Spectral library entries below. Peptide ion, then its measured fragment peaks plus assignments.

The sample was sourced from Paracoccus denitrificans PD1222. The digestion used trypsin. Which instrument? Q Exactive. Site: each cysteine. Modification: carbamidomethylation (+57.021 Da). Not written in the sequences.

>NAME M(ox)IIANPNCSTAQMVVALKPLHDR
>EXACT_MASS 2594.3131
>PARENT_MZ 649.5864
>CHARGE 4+
(1147.703 | 9) y(10)
(1104.526 | 8)
(1103.537 | 16)
(1048.626 | 20) y(9)
(1032.508 | 8)
(1006.536 | 18)
(949.563 | 19) y(8)
(935.502 | 8)
(878.525 | 12) y(7)
(833.461 | 16) y(15)^2+
(822.419 | 22)
(821.416 | 13)
(789.944 | 12) y(14)^2+
(765.438 | 15) y(6)
(739.921 | 14) y(13)^2+ isotope
(739.422 | 11) y(13)^2+
(703.898 | 7) y(12)^2+
(699.380 | 19)
(659.356 | 9)
(658.353 | 8)
(639.874 | 11) y(11)^2+
(637.343 | 42) y(5)
(628.343 | 17)
(559.292 | 22) b(5)
(552.271 | 13)
(550.820 | 8)
(516.751 | 8)
(515.260 | 15)
(445.252 | 8) b(4)
(444.222 | 8)
(374.211 | 24) b(3)
(363.187 | 9)
(272.172 | 100)
(261.127 | 22) b(2)
(256.166 | 22)
(249.125 | 9)
(233.132 | 34) a(2)
(212.103 | 20) internal NP
(201.124 | 12)
(185.129 | 28) internal IA
Posterior probability: 99%

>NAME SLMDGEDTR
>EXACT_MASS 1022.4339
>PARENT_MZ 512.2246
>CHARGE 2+
(823.326 | 32) y(7)
(805.316 | 2) y(7)-H2O
(692.285 | 24) y(6)
(577.258 | 21) y(5)
(520.237 | 1) y(4)
(391.194 | 3) y(3)
(302.099 | 1) internal DGE
(276.167 | 36) y(2)
(259.142 | 1) y(2)-NH3
(247.075 | 4) internal MD
(219.080 | 2) internal MD-CO
(217.138 | 3)
(201.124 | 32) b(2)
(201.070 | 2)
(175.119 | 4) y(1)
(173.129 | 100) a(2)
(169.134 | 2)
(158.093 | 1) y(1)-NH3
(128.108 | 2)
(112.087 | 1) imm(R-NH3)
(110.072 | 2)
(104.053 | 29) imm(M)
(87.056 | 5)
(86.097 | 15) imm(L/I)
(72.082 | 2)
Posterior probability: 99%

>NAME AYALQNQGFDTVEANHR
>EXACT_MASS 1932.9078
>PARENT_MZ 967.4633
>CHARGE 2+
(1515.692 | 20) y(13)
(1498.673 | 10) y(13)-NH3
(1387.632 | 45) y(12)
(1370.619 | 8) y(12)-NH3
(1274.618 | 6)
(1273.591 | 18) y(11)
(1256.576 | 10) y(11)-NH3
(1145.532 | 48) y(10)
(1088.513 | 17) y(9)
(941.445 | 24) y(8)
(903.473 | 6)
(857.981 | 6)
(826.418 | 28) y(7)
(803.400 | 17)
(725.366 | 8) y(6)
(626.302 | 27) y(5)
(497.258 | 19) y(4)
(426.220 | 18) y(3)
(419.228 | 10) b(4)
(391.234 | 6) a(4)
(356.195 | 5) internal LQN
(312.179 | 17) y(2)
(306.145 | 100) b(3)
(243.108 | 8) internal QN
(242.149 | 9) internal LQ
(235.108 | 55) b(2)
(207.113 | 10) a(2)
(185.130 | 6) internal AL
(175.119 | 31) y(1)
(136.075 | 7) imm(Y)
Posterior probability: 99%

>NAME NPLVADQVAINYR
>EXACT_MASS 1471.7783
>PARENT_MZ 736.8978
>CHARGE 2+
(1261.684 | 12) y(11)
(1148.608 | 59) y(10)
(1049.537 | 100) y(9)
(1003.478 | 8)
(1002.487 | 18)
(978.497 | 31) y(8)
(946.461 | 5)
(931.445 | 17)
(891.415 | 8)
(863.475 | 35) y(7)
(832.379 | 16)
(792.350 | 4)
(703.339 | 9)
(636.346 | 20) y(5)
(574.294 | 10)
(565.308 | 13) y(4)
(452.228 | 12) y(3)
(424.254 | 23) b(4)
(407.231 | 13) b(4)-NH3
(357.177 | 13)
(338.184 | 5) y(2)
(325.188 | 83) b(3)
(310.212 | 9) internal PLV
(308.159 | 40) b(3)-NH3
(307.176 | 23) b(3)-H2O
(297.193 | 11) a(3)
(266.150 | 12)
(249.160 | 20)
(213.160 | 5) internal LV
(212.103 | 49) b(2)
(211.145 | 17) internal PL
(195.077 | 10) b(2)-NH3
(185.166 | 8) internal LV-CO
(184.108 | 10) a(2)
(183.150 | 16) internal PL-CO
(175.119 | 18) y(1)
(171.113 | 14) internal VA
(136.075 | 25) imm(Y)
(129.103 | 8)
(120.081 | 10)
Posterior probability: 99%

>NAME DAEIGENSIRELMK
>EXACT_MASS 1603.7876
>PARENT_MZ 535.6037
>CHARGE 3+
(1176.600 | 11) y(10)
(1030.509 | 8)
(990.536 | 7) y(8)
(899.458 | 9)
(876.497 | 6) y(7)
(709.867 | 7) y(12)^2+
(701.376 | 6)
(700.863 | 5) y(12)-H2O^2+
(699.383 | 19)
(695.337 | 20)
(676.382 | 6) y(5)
(645.346 | 23) y(11)^2+
(588.806 | 44) y(10)^2+
(582.251 | 10)
(571.284 | 8)
(495.775 | 7) y(8)^2+
(415.038 | 16)
(359.029 | 6)
(316.114 | 32) b(3)
(304.161 | 21)
(299.062 | 49)
(294.181 | 6)
(278.154 | 13) y(2)
(243.109 | 7)
(239.095 | 7)
(215.139 | 22)
(197.129 | 16)
(187.072 | 74) b(2)
(183.149 | 8)
(175.119 | 11)
(173.129 | 6)
(169.061 | 5) b(2)-H2O
(167.056 | 10)
(159.077 | 100) a(2)
(147.113 | 32) y(1)
(141.066 | 18)
(136.076 | 6)
(130.087 | 20) y(1)-NH3
(129.103 | 27) y(1)-H2O
(120.081 | 19)
Posterior probability: 99%